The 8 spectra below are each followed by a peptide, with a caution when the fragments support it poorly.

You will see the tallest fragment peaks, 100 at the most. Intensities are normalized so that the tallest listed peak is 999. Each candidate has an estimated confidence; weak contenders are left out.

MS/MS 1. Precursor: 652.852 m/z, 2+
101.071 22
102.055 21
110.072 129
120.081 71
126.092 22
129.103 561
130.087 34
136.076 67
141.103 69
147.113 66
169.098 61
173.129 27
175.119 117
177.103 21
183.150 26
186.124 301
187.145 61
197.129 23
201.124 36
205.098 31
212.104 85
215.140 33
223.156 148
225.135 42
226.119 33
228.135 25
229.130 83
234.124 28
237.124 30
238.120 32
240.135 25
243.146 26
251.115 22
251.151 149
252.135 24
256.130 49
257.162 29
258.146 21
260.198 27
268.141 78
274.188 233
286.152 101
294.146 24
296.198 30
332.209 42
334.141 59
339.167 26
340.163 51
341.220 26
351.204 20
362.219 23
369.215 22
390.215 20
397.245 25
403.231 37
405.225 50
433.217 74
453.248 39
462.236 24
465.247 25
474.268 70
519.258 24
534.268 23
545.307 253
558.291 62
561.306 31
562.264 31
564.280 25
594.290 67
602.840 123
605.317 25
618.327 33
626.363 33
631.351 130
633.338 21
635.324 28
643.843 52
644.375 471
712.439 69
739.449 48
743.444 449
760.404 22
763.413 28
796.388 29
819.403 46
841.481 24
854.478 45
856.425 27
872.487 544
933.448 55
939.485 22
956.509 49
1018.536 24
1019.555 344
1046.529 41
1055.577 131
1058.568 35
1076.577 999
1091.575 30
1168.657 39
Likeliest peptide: [+42.0106]-GKGFEVVAAEVR via the M+1 peak [0.90]
Formula: C58H94N16O18; Intensity explained: 53%; Precursor neutral mass: 1303.689 Da (M+1 peak)
Fragment ions: 102.06 [imm E], 120.08 [imm F], 175.12 [y1], 177.10 [GF-28 internal], 186.12 [KG internal], 205.10 [GF internal], 228.14 [b2], 257.16 [a3], 274.19 [y2], 334.14 [GFE internal], 341.22 [VVAA internal], 403.23 [y3], 462.24 [KGFE internal], 474.27 [y4], 545.31 [y5], 602.84 [y11^2], 626.36 [y6-18], 643.84 [precursor-17^2], 644.38 [y6], 743.44 [y7], 854.48 [y8-18], 872.49 [y8], 1019.56 [y9], 1058.57 [y10-18], 1076.58 [y10]

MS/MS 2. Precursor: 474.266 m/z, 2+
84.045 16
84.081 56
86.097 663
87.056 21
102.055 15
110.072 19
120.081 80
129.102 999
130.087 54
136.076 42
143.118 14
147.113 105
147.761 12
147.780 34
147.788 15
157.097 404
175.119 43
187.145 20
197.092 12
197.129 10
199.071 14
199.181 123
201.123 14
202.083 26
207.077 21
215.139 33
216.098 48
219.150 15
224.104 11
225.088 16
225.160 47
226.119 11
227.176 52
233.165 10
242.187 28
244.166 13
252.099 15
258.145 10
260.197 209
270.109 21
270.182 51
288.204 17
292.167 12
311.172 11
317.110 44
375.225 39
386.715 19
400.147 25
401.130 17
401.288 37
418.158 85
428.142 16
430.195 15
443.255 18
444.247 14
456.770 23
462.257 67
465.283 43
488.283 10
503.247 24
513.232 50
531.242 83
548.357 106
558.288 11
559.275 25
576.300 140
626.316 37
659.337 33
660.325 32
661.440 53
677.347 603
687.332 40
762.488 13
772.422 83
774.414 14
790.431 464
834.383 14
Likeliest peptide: [+42.0106]-ILTNSDLK via the M+2 peak [0.90]
Formula: C41H72N10O15; Intensity explained: 68%; Precursor neutral mass: 946.517 Da (M+2 peak)
Fragment ions: 84.08 [imm K-17], 86.10 [imm L/I], 87.06 [imm N], 129.10 [y1-18], 130.09 [y1-17], 147.11 [y1], 187.15 [LT-28 internal], 197.13 [LT-18 internal], 202.08 [NS internal], 215.14 [LT internal], 216.10 [TN internal], 242.19 [y2-18], 260.20 [y2], 317.11 [NSD internal], 375.23 [y3], 386.72 [y7-18^2], 418.16 [TNSD internal], 430.20 [NSDL internal], 444.25 [y4-18], 462.26 [y4], 558.29 [y5-18], 559.28 [y5-17], 576.30 [y5], 659.34 [y6-18], 660.33 [y6-17], 677.35 [y6], 772.42 [y7-18], 790.43 [y7]

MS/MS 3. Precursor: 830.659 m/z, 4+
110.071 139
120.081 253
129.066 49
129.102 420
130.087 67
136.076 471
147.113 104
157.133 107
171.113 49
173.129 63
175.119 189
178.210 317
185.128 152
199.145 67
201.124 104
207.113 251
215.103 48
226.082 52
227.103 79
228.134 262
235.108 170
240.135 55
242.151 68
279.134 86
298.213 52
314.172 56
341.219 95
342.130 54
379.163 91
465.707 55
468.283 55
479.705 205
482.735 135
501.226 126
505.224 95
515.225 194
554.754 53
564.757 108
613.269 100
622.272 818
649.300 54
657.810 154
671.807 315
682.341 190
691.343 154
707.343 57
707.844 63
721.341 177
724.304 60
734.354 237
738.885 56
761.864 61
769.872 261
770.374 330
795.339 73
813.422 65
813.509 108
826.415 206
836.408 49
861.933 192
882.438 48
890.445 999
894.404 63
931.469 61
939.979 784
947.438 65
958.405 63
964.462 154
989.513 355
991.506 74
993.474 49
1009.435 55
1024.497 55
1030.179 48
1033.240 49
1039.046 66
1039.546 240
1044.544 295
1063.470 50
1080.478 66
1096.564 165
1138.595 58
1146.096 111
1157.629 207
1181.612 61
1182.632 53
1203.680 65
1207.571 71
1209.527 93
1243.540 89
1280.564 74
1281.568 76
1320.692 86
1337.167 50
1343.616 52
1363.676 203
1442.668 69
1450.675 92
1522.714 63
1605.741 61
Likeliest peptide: YAN[+0.9840]GNKGDHAVDVVVGAIAGIAFDNENRFER [0.80]; or YANGN[+0.9840]KGDHAVDVVVGAIAGIAFDNENRFER [0.15]
Precursor neutral mass: 3318.607 Da
Fragment ions (top candidate): 110.07 [imm H], 120.08 [imm F], 129.07 [GA internal], 136.08 [imm Y], 157.13 [AI-28 internal], 171.11 [AV internal], 175.12 [y1], 185.13 [AI internal], 199.15 [VV internal], 207.11 [a2], 215.10 [VD internal], 228.13 [VGA internal], 235.11 [b2], 242.15 [GAI internal], 298.21 [VVV internal], 314.17 [VDV internal], 341.22 [VGAI internal], 479.71 [b9^2], 482.74 [y7^2], 515.23 [b10^2], 564.76 [b11^2], 613.27 [b12-18^2], 622.27 [b12^2], 649.30 [b6], 671.81 [b13^2], 721.34 [b14^2], 734.35 [y12^2], 761.86 [b15-18^2], 769.87 [y13^2], 770.37 [y13^2 isotope], 826.42 [y14^2], 861.93 [y15^2], 882.44 [b18-18^2], 890.45 [y16^2], 931.47 [y17-17^2], 939.98 [y17^2], 947.44 [y7-17], 958.41 [b9], 964.46 [y7], 989.51 [y18^2], 1039.05 [y19^2], 1096.56 [y20^2], 1146.10 [y21^2], 1181.61 [y22^2], 1209.53 [y9-17], 1243.54 [b12], 1280.56 [y10-17], 1281.57 [y10-17 isotope], 1450.68 [y12-17]

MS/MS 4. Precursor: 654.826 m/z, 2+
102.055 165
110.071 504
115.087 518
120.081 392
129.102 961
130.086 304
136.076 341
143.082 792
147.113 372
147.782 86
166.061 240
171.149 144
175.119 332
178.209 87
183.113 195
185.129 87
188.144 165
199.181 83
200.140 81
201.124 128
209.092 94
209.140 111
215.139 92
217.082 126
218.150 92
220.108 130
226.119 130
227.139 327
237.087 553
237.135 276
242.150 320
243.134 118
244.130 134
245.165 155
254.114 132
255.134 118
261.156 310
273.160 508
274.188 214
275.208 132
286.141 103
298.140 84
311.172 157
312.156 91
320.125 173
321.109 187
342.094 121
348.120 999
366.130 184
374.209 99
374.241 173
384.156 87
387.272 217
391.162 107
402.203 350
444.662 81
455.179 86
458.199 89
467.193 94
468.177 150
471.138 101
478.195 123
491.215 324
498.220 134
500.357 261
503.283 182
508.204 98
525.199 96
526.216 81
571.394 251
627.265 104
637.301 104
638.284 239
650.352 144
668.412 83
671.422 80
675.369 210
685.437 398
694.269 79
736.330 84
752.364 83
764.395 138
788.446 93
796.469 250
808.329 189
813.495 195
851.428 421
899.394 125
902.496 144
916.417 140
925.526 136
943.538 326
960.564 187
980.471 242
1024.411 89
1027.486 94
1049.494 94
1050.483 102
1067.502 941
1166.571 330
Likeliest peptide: [+42.0106]-VVSESNFEINK via the M+1 peak [0.90]
Formula: C57H90N14O21; Intensity explained: 27%; Precursor neutral mass: 1307.637 Da (M+1 peak)
Fragment ions: 102.06 [imm E], 120.08 [imm F], 129.10 [y1-18], 130.09 [y1-17], 147.11 [y1], 244.13 [y2-17], 261.16 [y2], 374.24 [y3], 391.16 [NFE internal], 478.20 [ESNF internal], 503.28 [y4], 650.35 [y5], 764.40 [y6], 851.43 [y7], 980.47 [y8], 1049.49 [y9-18], 1050.48 [y9-17], 1067.50 [y9], 1166.57 [y10]

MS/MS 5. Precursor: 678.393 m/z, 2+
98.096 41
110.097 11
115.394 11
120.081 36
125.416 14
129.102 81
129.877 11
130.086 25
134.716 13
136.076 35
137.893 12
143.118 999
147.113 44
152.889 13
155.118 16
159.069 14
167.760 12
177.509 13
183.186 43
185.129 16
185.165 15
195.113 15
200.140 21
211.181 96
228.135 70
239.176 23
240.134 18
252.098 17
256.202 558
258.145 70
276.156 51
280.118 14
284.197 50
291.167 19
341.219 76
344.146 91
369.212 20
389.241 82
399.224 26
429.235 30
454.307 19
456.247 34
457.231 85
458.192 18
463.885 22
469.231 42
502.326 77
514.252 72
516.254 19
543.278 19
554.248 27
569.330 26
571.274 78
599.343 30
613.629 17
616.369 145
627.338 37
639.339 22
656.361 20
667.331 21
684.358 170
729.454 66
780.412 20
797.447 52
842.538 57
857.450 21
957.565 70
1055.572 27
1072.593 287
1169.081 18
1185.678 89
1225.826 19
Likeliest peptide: [+42.0106]-KLN[+0.9840]EVLLKLDQ [0.95]
Formula: C61H106N14O20; Intensity explained: 56%; Precursor neutral mass: 1354.771 Da
Fragment ions: 143.12 [a1], 256.20 [a2], 284.20 [b2], 344.15 [N[+0.9840]EV internal], 399.22 [b3], 457.23 [LN[+0.9840]EV internal], 599.34 [y5-17], 616.37 [y5], 627.34 [b5], 729.45 [y6], 957.57 [y8], 1055.57 [y9-17], 1072.59 [y9], 1185.68 [y10]

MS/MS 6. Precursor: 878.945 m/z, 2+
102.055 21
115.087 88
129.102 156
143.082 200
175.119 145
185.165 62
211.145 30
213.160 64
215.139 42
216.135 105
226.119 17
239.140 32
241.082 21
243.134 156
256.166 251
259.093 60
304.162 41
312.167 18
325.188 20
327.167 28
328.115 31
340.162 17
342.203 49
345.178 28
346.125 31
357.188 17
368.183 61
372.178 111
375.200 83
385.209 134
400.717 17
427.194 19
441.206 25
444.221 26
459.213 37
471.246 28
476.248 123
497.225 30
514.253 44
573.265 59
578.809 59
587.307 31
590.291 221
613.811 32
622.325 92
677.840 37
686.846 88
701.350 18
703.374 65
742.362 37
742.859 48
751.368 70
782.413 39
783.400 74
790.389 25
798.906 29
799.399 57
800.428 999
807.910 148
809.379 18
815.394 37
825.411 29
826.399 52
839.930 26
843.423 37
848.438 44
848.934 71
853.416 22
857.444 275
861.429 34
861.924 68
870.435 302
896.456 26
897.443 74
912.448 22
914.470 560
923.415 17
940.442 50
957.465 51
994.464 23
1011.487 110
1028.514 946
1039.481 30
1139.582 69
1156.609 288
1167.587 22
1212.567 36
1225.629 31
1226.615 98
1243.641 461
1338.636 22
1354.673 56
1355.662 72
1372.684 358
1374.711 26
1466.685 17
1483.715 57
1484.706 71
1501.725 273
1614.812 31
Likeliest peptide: [+42.0106]-VLEESKNNPINTAER via the M+1 peak [0.99]
Formula: C73H122N22O28; Intensity explained: 72%; Precursor neutral mass: 1755.875 Da (M+1 peak)
Fragment ions: 102.06 [imm E], 175.12 [y1], 211.15 [PI internal], 215.14 [LE-28 internal], 216.14 [SK internal], 241.08 [EE-18 internal], 243.13 [LE internal], 259.09 [EE internal], 304.16 [y2], 325.19 [NPI internal], 327.17 [ESK-18 internal], 328.12 [EES-18 internal], 345.18 [ESK internal], 346.13 [EES internal], 357.19 [y3-18], 372.18 [LEE internal], 375.20 [y3], 400.72 [y7^2], 444.22 [SKNN internal], 459.21 [LEES internal], 476.25 [y4], 573.27 [y5-17], 578.81 [y10^2], 590.29 [y5], 613.81 [y11-17^2], 622.33 [y11^2], 677.84 [y12-18^2], 686.85 [y12^2], 703.37 [y6], 742.36 [y13-18^2], 742.86 [y13-17^2], 751.37 [y13^2], 782.41 [y7-18], 783.40 [y7-17], 798.91 [y14-18^2], 799.40 [y14-17^2], 800.43 [y7], 807.91 [y14^2], 896.46 [y8-18], 897.44 [y8-17], 914.47 [y8], 1011.49 [y9-17], 1028.51 [y9], 1139.58 [y10-17], 1156.61 [y10], 1225.63 [y11-18], 1226.62 [y11-17], 1243.64 [y11], 1354.67 [y12-18], 1355.66 [y12-17], 1372.68 [y12], 1483.72 [y13-18], 1484.71 [y13-17], 1501.73 [y13], 1614.81 [y14]

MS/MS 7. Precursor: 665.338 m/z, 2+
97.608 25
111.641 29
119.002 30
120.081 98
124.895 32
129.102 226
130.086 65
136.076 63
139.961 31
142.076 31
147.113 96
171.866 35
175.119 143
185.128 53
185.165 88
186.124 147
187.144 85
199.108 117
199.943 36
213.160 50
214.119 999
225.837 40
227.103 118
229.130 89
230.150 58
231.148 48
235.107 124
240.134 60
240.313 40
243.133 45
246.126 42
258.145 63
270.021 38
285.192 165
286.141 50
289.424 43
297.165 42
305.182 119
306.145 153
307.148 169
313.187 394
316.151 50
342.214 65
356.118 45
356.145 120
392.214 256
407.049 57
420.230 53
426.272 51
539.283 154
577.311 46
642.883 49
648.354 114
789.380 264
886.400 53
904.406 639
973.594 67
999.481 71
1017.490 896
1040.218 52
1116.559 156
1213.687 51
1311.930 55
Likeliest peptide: [+42.0106]-GLVLDSYFSGTK via the M+1 peak [0.90]
Formula: C61H93N13O20; Intensity explained: 43%; Precursor neutral mass: 1328.661 Da (M+1 peak)
Fragment ions: 120.08 [imm F], 129.10 [y1-18], 130.09 [y1-17], 136.08 [imm Y], 147.11 [y1], 185.13 [a2], 230.15 [y2-18], 305.18 [y3], 316.15 [LDS internal], 392.21 [y4], 539.28 [y5], 789.38 [y7], 886.40 [y8-18], 904.41 [y8], 999.48 [y9-18], 1017.49 [y9], 1116.56 [y10]

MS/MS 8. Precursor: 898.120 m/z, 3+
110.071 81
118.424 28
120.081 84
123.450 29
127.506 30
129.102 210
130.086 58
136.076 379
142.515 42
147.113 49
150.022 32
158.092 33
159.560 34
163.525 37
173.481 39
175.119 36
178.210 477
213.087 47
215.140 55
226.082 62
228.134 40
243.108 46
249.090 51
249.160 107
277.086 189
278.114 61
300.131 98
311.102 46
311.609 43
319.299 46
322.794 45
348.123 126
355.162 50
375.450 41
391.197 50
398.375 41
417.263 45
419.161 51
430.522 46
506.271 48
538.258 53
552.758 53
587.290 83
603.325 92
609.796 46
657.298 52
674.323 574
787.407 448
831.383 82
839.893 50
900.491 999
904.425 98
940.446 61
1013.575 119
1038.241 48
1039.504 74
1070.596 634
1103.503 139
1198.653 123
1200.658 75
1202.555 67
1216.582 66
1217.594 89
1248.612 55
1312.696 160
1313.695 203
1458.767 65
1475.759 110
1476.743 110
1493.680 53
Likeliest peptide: M[+15.9949]EAAEKNIAELYNQGILISNSGGPR via the M+1 peak [0.90]
Formula: C114H187N33O40S; Intensity explained: 67%; Precursor neutral mass: 2691.338 Da (M+1 peak)
Fragment ions: 136.08 [imm Y], 158.09 [y1-17], 175.12 [y1], 213.09 [b2-64], 228.13 [NI internal], 243.11 [NQ internal], 249.09 [a2], 277.09 [b2], 278.11 [YN internal], 300.13 [NQG internal], 348.12 [b3], 355.16 [b4-64], 391.20 [LYN internal], 419.16 [b4], 587.29 [y6], 657.30 [y7-17], 674.32 [y7], 787.41 [y8], 831.38 [b15-17^2], 839.89 [b15^2], 900.49 [y9], 1013.58 [y10], 1039.50 [b10-64], 1070.60 [y11], 1103.50 [b10], 1198.65 [y12], 1216.58 [b11], 1217.59 [b11 isotope], 1312.70 [y13], 1313.70 [y13 isotope], 1475.76 [y14], 1476.74 [y14 isotope]

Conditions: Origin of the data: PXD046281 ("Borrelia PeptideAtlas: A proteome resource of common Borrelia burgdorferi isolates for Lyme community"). The specimen is from Borreliella burgdorferi. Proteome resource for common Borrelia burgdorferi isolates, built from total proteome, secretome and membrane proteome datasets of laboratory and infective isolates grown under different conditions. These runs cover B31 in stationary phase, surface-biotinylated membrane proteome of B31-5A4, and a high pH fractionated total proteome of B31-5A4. Cultured spirochetes; membrane proteins enriched by surface biotinylation, total proteome fractionated by high pH reversed-phase chromatography; tryptic digests analysed by LC-MS/MS (Q Exactive and other instruments).